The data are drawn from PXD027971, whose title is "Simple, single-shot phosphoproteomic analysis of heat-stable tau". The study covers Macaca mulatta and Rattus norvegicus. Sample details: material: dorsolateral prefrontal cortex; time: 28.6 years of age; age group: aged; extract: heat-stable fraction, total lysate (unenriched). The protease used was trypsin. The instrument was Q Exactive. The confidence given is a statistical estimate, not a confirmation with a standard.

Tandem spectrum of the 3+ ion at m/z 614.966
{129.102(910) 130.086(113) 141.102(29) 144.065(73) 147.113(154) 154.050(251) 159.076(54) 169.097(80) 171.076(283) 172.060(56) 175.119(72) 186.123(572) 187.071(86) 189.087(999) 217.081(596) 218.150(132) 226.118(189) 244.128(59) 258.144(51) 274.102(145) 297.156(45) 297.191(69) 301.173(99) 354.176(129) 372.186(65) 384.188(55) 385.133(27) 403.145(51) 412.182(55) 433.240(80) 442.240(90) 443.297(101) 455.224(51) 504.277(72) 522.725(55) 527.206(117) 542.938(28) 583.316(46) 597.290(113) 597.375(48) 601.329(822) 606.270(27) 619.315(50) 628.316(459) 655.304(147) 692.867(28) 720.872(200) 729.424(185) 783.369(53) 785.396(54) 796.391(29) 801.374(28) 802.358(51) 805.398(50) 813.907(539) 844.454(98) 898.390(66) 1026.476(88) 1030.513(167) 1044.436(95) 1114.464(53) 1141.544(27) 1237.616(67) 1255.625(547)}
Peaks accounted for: y1 at 147.113 | y2 at 218.150 | y4 at 433.240 | y5 at 504.277 | y6 at 601.329 | y7 at 729.424 | y8 at 844.454 | y10 at 1030.513 | y12 at 1255.625 | y12²⁺ at 628.316 | y14²⁺ at 720.872 | y15²⁺ at 785.396 | y16²⁺ at 813.907 | y16³⁺ at 542.938 | b2 at 217.081 | b3 at 274.102 | b4 at 403.145 | b11 at 1114.464 | y1-H2O at 129.102 | y1-NH3 at 130.086 | y5-NH3²⁺ at 244.128 | y6-H2O at 583.316 | y11-NH3 at 1141.544 | y12-H2O at 1237.616 | y12-H2O²⁺ at 619.315 | y16-NH3²⁺ at 805.398 | b4-H2O at 385.133 | a2 at 189.087 | int. PA-CO at 141.102 | int. AS at 159.076 | int. PA at 169.097 | int. GK at 186.123 | int. EG at 187.071 | int. PQ at 226.118 | int. KPA at 297.191 | int. GEGK at 372.186 | int. PASQ at 384.188 | int. PQGE at 412.182 | int. PASQA at 455.224 | int. PQGED at 527.206 | int. PQGEDK at 655.304
Possible peptides:
  SEGEGKPQGEDKPASQAK, high, 99%
Neutral mass: 1841.876 Da
Order not fixed by the main ion series: S1-E2, G5-K6, P7-Q8, G9-E10, S15-Q16